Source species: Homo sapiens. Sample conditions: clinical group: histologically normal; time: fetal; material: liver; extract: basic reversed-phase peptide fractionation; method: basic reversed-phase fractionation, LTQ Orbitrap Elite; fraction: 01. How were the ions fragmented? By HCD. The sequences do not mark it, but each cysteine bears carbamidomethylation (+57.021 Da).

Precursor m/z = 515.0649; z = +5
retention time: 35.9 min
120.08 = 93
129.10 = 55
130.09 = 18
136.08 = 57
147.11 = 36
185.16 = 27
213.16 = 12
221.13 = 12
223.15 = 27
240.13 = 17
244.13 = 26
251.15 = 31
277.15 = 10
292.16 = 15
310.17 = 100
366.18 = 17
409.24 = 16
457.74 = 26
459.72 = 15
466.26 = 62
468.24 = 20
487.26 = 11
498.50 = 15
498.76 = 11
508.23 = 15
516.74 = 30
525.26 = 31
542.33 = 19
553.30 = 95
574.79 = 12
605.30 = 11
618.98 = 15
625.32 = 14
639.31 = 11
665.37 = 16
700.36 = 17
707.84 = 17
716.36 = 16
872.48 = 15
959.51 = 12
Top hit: HLDKAQQNNVEHKVETFSGVYK
Conf.: 0.99
Mods: none
Precursor error: +0.1 ppm
Matched intensity: 75%
Backbone bonds with an ion: 13 of 21
Residues the ladder does not order: H1-L2, K4-N8, K13-T16
Annotated peaks:
120.08 = 93 (immonium F)
129.10 = 55 (y1-H2O)
130.09 = 18 (y1-NH3)
136.08 = 57 (immonium Y)
147.11 = 36 (y1)
185.16 = 27 (?)
213.16 = 12 (?)
221.13 = 12 (?)
223.15 = 27 (a2)
240.13 = 17 (?)
244.13 = 26 (int DK)
251.15 = 31 (b2)
277.15 = 10 (y5(2+))
292.16 = 15 (y2-H2O)
310.17 = 100 (y2)
366.18 = 17 (b3)
409.24 = 16 (y3)
457.74 = 26 (?)
459.72 = 15 (b8-NH3(2+))
466.26 = 62 (y4)
468.24 = 20 (b8(2+))
487.26 = 11 (?)
498.50 = 15 (?)
498.76 = 11 (?)
508.23 = 15 (?)
516.74 = 30 (b9-NH3(2+))
525.26 = 31 (b9(2+))
542.33 = 19 (?)
553.30 = 95 (y5)
574.79 = 12 (b10(2+))
605.30 = 11 (?)
618.98 = 15 (?)
625.32 = 14 (?)
639.31 = 11 (b11(2+))
665.37 = 16 (?)
700.36 = 17 (y6)
707.84 = 17 (b12(2+))
716.36 = 16 (?)
872.48 = 15 (?)
959.51 = 12 (?)